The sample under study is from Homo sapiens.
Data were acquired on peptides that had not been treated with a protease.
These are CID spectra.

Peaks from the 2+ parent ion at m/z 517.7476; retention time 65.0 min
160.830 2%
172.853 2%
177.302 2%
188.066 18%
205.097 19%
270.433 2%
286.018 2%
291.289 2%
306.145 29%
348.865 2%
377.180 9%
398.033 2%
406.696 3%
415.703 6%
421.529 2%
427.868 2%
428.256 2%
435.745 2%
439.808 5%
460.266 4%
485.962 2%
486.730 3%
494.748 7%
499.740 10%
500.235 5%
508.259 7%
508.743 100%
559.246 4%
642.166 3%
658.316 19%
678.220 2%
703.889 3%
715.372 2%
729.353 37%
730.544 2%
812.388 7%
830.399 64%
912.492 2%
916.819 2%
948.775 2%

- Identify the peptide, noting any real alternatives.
  #1 SAREDVATW (prob. 95%)

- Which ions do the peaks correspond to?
  y1 = 205.097 | y2 = 306.145 | y3 = 377.180 | b8-H2O++ = 406.696 | b8++ = 415.703 | parent-H2O++ = 508.743 | b5 = 559.246 | b6 = 658.316 | b7 = 729.353 | b8-H2O = 812.388 | b8 = 830.399

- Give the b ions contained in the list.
  b5, b6, b7 and b8.

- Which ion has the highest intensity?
  The ion at m/z 508.743 is parent-H2O++, corresponding to the whole peptide after loss of water.

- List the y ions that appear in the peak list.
  y1, y2 and y3.